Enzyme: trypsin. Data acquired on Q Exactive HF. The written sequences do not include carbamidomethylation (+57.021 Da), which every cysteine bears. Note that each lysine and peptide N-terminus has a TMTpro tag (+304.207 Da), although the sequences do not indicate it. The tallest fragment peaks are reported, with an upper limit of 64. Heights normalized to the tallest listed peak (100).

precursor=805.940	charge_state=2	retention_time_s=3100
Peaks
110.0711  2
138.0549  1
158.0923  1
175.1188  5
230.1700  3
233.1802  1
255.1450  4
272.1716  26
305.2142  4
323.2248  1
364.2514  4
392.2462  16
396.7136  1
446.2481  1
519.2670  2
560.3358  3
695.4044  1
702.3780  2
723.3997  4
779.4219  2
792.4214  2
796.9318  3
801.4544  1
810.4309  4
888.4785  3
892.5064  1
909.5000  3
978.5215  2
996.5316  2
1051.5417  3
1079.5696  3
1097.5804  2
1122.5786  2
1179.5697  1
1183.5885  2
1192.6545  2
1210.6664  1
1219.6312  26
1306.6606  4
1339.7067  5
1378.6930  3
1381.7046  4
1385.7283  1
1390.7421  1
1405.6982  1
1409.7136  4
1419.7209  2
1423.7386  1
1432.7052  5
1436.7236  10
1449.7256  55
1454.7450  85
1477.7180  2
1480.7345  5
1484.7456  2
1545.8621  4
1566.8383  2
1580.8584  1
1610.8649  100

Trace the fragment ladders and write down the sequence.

Precursor m/z 805.940, charge 2+, neutral mass 1609.865 Da.

y series, C-terminal residue first, counted from water plus a proton (19.018):
y1 175.1188: +156.1010 = R
y2 272.1716: +97.0528 = P
y(n) 702.3780: +430.2064 = a gap that this step does not resolve
y(n) 888.4785: +186.1005 = a mass that would fit S + V
y(n) 1051.5417: +163.0632 = Y
y(n) 1122.5786: +71.0369 = A
y(n) 1219.6312: +97.0526 = P
From the last y ion to the intact peptide (MH+): 391.24 = S with the terminal +304.21

The b ladder begins at 1.007 (a proton) and is read from the N-terminus:
b1 392.2462: +391.2389 = S with the terminal +304.21
b3 560.3358: +168.0896 = a mass that would fit A + P
b4 723.3997: +163.0639 = Y
b5 810.4309: +87.0312 = S
b6 909.5000: +99.0691 = V
b7 996.5316: +87.0316 = S
b8 1097.5804: +101.0488 = T
b9 1210.6664: +113.0860 = L/I
b10 1339.7067: +129.0403 = E
From: last b ion; to: whole peptide (MH+ - H2O); difference: 253.16 = a mass that would fit P + R

It matches SPAYSVSTIEPR, which is 1609.864 Da by calculation. The masses do not tell L from I, so that choice is not read from the ladders.

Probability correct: 0.99
Identified fragments: 158.0923 -> y1-NH3 | 175.1188 -> y1 | 255.1450 -> y2-NH3 | 272.1716 -> y2 | 305.2142 -> tag ion | 364.2514 -> a1 | 392.2462 -> b1 | 560.3358 -> b3 | 695.4044 -> a4 | 702.3780 -> y6 | 723.3997 -> b4 | 792.4214 -> b5-H2O | 796.9318 -> precursor-H2O²⁺ | 810.4309 -> b5 | 888.4785 -> y8 | 909.5000 -> b6 | 978.5215 -> b7-H2O | 996.5316 -> b7 | 1051.5417 -> y9 | 1079.5696 -> b8-H2O | 1097.5804 -> b8 | 1122.5786 -> y10 | 1192.6545 -> b9-H2O | 1210.6664 -> b9 | 1219.6312 -> y11 | 1339.7067 -> b10 | 1610.8649 -> precursor